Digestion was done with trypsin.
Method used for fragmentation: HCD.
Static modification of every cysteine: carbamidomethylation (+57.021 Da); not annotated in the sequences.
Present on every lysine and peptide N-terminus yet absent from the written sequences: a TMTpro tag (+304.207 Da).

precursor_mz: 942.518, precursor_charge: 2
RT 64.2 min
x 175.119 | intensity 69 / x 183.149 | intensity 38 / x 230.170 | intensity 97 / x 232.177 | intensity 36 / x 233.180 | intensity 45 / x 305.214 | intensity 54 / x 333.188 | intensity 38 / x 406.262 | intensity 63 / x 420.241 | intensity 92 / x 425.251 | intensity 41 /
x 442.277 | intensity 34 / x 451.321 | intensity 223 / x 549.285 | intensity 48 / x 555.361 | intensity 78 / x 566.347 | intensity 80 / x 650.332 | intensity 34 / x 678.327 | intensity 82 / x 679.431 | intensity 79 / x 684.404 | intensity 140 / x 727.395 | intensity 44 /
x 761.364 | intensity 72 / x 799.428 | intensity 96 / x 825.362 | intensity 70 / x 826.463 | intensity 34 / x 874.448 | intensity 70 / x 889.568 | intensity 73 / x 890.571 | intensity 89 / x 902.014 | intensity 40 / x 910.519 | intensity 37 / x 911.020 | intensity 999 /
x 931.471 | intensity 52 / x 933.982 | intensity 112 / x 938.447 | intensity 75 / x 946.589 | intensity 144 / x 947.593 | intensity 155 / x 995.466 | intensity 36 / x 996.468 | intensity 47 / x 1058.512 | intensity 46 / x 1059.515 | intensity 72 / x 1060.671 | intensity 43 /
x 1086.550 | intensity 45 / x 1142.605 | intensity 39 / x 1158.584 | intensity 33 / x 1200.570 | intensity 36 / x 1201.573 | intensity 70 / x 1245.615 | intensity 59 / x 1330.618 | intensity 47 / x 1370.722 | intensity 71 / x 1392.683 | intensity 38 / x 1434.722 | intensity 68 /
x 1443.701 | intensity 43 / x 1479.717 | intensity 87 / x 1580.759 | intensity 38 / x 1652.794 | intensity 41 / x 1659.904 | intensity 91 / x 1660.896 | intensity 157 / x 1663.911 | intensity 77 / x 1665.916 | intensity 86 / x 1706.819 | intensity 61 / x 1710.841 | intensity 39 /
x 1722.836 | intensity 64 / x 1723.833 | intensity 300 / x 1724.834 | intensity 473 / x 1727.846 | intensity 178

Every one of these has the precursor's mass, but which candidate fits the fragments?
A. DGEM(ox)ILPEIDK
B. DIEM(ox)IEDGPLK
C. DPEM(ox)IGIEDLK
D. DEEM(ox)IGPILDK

Best fit: D
Matched b and y ions per candidate: 4 for A, 2 for B, 3 for C and 11 for D.

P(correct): 0.99
Ion assignments:
| m/z | ion |
|---|---|
| 451.32 | y1 +K |
| 566.35 | y2 +D |
| 679.43 | y3 +L |
| 889.57 | y5 +PI |
| 946.59 | y6 +G |
| 420.24 | b1 +D |
| 549.29 | b2 +E |
| 678.33 | b3 +E |
| 825.36 | b4 +M(ox) |
| 938.45 | b5 +I |
| 995.47 | b6 +G |
| 761.36 | b4-CH4SO |
| 874.45 | b5-CH4SO |
| 931.47 | b6-CH4SO |
| 650.33 | a3 |
| 910.52 | p-CH4SO++ |
| 305.21 | whole tag |
| 947.59 | y6 iso1 |